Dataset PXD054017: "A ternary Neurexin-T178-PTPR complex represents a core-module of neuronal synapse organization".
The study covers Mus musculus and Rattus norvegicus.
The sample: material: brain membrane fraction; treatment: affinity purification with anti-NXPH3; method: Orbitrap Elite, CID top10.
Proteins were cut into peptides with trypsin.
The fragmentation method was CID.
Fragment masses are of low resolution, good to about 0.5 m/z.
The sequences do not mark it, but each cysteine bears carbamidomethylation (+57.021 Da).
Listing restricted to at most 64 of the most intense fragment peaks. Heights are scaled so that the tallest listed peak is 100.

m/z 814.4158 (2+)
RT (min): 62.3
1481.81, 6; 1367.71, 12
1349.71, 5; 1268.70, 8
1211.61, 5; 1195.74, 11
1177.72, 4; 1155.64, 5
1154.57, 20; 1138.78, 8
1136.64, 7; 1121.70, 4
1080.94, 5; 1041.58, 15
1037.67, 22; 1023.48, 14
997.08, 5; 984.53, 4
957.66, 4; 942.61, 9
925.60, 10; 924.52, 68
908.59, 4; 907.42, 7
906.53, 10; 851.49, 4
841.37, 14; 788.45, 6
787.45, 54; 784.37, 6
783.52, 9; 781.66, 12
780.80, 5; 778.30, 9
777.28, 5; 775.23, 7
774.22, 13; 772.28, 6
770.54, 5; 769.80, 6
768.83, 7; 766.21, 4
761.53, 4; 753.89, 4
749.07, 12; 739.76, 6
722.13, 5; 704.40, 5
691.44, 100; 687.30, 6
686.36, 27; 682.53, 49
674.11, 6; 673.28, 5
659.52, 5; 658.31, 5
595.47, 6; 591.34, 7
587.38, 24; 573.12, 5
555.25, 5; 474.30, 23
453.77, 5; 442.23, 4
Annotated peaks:
474.30 → y5
587.38 → y6 +I
787.45 → y8 +TV
924.52 → y9 +H
1037.67 → y10 +L
1138.78 → y11 +T
1195.74 → y12 +G
691.44 → y13²⁺ +W
749.07 → y14²⁺ +D
591.34 → b5
704.40 → b6 +L
841.37 → b7 +H
942.61 → b8 +T
1041.58 → b9 +V
1154.57 → b10 +I
1211.61 → b11 +G
1268.70 → b12 +G
1367.71 → b13 +V
1481.81 → b14 +N
770.54 → y8-NH3
906.53 → y9-H2O
1121.70 → y11-NH3
1177.72 → y12-H2O
682.53 → y13-H2O²⁺
1023.48 → b9-H2O
1136.64 → b10-H2O
1349.71 → b13-H2O
686.36 → b6-H2O or y7
788.45 → y8+i
907.42 → y9-H2O+i
925.60 → y9+i
1155.64 → b10+i
Possible sequences: {"MDWGTLHTVIGGVNK": "99%"}
Modifications: none
Formula: C72H114N20O21S
Monoisotopic mass: 1626.8188 Da
Precursor error: -1.1 ppm
Order not fixed by the main ion series: none